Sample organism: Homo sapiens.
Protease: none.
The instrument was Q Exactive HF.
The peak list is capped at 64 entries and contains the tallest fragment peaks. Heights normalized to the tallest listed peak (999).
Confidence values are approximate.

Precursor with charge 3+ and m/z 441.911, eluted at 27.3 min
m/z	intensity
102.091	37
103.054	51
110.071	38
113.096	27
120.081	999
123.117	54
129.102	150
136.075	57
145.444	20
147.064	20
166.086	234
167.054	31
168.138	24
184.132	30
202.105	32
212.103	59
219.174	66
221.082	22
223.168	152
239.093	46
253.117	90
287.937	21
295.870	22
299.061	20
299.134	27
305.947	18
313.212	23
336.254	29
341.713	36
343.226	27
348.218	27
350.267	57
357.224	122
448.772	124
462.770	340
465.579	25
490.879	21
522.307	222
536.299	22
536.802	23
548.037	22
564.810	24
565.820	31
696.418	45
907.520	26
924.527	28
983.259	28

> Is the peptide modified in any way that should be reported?
None to report.

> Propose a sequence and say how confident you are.
1. RRSIISPNFSF [99%]

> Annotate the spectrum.
* 120.081 = imm(F)
* 166.086 = y1
* 212.103 = internal PN
* 253.117 = y2
* 299.134 = internal SPN
* 313.212 = b2
* 348.218 = b6-H2O 2+
* 357.224 = b6 2+
* 462.770 = b8 2+
* 536.299 = b9 2+
* 536.802 = b9 2+ isotope
* 696.418 = b6-NH3
* 907.520 = b8-NH3
* 924.527 = b8